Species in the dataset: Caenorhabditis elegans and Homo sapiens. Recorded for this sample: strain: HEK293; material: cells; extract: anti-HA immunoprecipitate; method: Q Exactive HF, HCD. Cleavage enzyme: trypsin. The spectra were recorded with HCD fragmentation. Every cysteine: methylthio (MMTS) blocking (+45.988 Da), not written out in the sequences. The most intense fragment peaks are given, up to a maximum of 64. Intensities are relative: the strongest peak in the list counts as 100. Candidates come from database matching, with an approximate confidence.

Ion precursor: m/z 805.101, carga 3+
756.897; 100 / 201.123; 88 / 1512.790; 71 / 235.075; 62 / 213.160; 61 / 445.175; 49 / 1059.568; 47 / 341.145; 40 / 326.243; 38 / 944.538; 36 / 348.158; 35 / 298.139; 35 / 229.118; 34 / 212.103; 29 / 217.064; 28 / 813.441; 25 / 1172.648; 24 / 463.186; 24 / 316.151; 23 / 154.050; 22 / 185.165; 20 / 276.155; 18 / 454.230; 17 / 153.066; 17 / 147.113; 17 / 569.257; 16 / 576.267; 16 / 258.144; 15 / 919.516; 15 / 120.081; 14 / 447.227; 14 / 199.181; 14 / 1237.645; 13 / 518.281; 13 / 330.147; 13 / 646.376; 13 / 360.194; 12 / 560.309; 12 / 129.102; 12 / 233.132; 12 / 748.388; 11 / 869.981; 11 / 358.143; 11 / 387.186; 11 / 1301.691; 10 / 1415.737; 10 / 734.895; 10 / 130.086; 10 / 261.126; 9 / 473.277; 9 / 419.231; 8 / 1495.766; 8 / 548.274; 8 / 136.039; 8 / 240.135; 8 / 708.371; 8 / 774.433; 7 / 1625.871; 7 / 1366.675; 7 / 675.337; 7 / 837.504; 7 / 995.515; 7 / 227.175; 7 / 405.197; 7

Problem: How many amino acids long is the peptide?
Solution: 21 residues in total.

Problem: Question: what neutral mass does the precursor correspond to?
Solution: (m/z − 1.00728) × 3 = 2412.281 Da.

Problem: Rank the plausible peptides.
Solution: DLSM[+15.9949]IVLLPNEIDGLQKLEEK [near certain]

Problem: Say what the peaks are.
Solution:
129.102 → y1-H2O+
130.086 → y1-NH3+
147.113 → y1+
185.165 → internal-IV-CO
199.181 → internal-LL-CO
201.123 → a2+
212.103 → internal-PN
213.160 → internal-IV
217.064 → internal-SM[+15.9949]-H2O
227.175 → internal-LL
229.118 → b2+
233.132 → internal-M[+15.9949]I-CO
235.075 → internal-SM[+15.9949]
258.144 → y2-H2O+
261.126 → internal-M[+15.9949]I
276.155 → y2+
298.139 → b3-H2O+
316.151 → b3+
326.243 → internal-IVL
330.147 → internal-LSM[+15.9949]-H2O
341.145 → internal-PNE
348.158 → internal-LSM[+15.9949]
360.194 → internal-M[+15.9949]IV
387.186 → y3-H2O+
405.197 → y3+
445.175 → b4-H2O+
447.227 → internal-SM[+15.9949]IV
454.230 → internal-LPNE
463.186 → b4+
473.277 → internal-M[+15.9949]IVL
518.281 → y4+
548.274 → a5+
569.257 → internal-PNEID
576.267 → b5+
646.376 → y5+
675.337 → b6+
708.371 → y12++
748.388 → y13-NH3++
756.897 → y13++
774.433 → y6+
813.441 → y14++
837.504 → b8-CH4SO+
869.981 → y15++
919.516 → y16++
944.538 → y8+
1059.568 → y9+
1172.648 → y10+
1301.691 → y11+
1415.737 → y12+
1495.766 → y13-NH3+
1512.790 → y13+
1625.871 → y14+

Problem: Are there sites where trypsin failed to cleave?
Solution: The chain stayed uncut after K17, which makes 1.

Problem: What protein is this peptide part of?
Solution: Serpin B3 (SERPINB3, P29508, Homo sapiens), residues 240 to 260 (shared; other genes: 1).